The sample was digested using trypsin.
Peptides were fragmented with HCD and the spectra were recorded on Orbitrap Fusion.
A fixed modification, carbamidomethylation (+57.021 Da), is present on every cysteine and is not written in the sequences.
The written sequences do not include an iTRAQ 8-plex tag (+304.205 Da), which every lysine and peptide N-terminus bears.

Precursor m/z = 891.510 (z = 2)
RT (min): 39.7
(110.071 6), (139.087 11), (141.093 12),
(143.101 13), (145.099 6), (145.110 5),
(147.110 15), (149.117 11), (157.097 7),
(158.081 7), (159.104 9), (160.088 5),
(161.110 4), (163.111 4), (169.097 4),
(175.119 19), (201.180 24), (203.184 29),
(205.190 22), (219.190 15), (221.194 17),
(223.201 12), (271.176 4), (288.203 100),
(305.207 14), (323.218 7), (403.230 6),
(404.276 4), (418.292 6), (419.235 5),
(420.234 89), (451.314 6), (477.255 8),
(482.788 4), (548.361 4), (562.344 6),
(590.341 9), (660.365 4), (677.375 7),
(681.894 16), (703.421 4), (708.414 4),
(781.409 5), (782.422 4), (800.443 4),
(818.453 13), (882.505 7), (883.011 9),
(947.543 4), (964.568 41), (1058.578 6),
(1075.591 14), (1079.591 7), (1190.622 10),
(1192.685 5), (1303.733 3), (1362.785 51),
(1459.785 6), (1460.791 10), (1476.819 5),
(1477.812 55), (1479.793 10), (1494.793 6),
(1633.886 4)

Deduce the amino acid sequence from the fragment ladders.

The uncharged mass of the precursor at m/z 891.510 (2+) is 1781.005 Da.

For the y series, read from the C-terminus and start from water plus a proton (19.018):
y1 175.119: +156.101 = R
y2 288.203: +113.084 = L/I
y3 403.230: +115.027 = D
y5 964.568: +561.338 = a gap (could be E + K(+304.21), in either order)
y6 1079.591: +115.023 = D
y7 1192.685: +113.094 = L/I
y9 1362.785: +170.100 = a gap (could be A + V, or G + L/I, in either order)
From the last y ion to the whole peptide (MH+): 419.23 = D with the terminal +304.21

Start at 1.007 (a proton) and follow the b series from the N-terminus:
b1 420.234: +419.227 = D with the terminal +304.21
b2 477.255: +57.021 = G
b3 590.341: +113.086 = L/I
b4 703.421: +113.080 = L/I
b5 818.453: +115.032 = D

Reading, N- to C-terminus: DGLLD{561.338}DLR (unresolved stretches are given as masses). L stands for leucine or isoleucine, which have the same mass.

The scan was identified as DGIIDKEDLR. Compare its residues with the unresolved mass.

Gap 561.338 -> K[iTRAQ8plex]E (561.343)
Peptide mass: 1781.014 Da (calculated).

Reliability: 99%
Fragment ions: 175.119 [y1]; 271.176 [y2-17]; 288.203 [y2]; 403.230 [y3]; 420.234 [b1]; 477.255 [b2]; 482.788 [y5^2]; 562.344 [a3]; 590.341 [b3]; 677.375 [internal DKE]; 681.894 [y9^2]; 703.421 [b4]; 800.443 [b5-18]; 818.453 [b5]; 882.505 [parent-18^2]; 883.011 [parent-17^2]; 947.543 [y5-17]; 964.568 [y5]; 1079.591 [y6]; 1192.685 [y7]; 1362.785 [y9]; 1476.819 [b8-18]; 1477.812 [b8-17]